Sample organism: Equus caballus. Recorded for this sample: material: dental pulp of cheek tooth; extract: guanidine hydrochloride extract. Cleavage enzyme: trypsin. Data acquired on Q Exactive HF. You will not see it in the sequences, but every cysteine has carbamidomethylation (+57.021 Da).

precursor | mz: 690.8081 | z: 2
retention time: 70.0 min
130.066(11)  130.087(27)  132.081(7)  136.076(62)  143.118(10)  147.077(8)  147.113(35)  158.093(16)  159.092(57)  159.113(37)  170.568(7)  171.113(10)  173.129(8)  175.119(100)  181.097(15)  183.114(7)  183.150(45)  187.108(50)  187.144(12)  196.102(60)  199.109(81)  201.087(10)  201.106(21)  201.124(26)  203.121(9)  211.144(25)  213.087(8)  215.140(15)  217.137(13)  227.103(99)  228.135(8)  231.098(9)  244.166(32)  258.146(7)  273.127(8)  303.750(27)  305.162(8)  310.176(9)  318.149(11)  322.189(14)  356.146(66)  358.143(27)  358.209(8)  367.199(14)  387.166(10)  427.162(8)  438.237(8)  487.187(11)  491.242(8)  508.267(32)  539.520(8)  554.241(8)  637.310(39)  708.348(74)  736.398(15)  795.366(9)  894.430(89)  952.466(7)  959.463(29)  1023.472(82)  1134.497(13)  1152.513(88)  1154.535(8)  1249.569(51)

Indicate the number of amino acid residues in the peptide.
Residue count: 10.

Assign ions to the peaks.
175.119 [y(1) +R] | 322.189 [y(2) +F] | 508.267 [y(3) +W] | 637.310 [y(4) +E] | 708.348 [y(5) +A] | 894.430 [y(6) +W] | 1023.472 [y(7) +E] | 1152.513 [y(8) +E] | 1249.569 [y(9) +P] | 358.143 [b(3) +MPE] | 487.187 [b(4) +E] | 158.093 [y(1)-NH3] | 305.162 [y(2)-NH3] | 491.242 [y(3)-NH3] | 1134.497 [y(8)-H2O] | 201.106 [a(2)] | 199.109 [internal PE-CO] | 201.087 [internal AE] | 227.103 [internal PE] | 356.146 [internal PEE] | 387.166 [internal EWA] | 159.092 [immonium W]

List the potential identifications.
MPEEWAEWFR
P(correct): 99%

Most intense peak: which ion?
At m/z 175.119 the ion is y(1), which denotes the last residue (R), charge 1+.

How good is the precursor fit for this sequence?
Taking 690.8057 as the calculated m/z, the error equals +3.5 ppm.

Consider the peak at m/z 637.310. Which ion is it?
It is y(4) at m/z 637.310: the last 4 residues (EWFR), charge 1+.

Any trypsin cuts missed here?
None.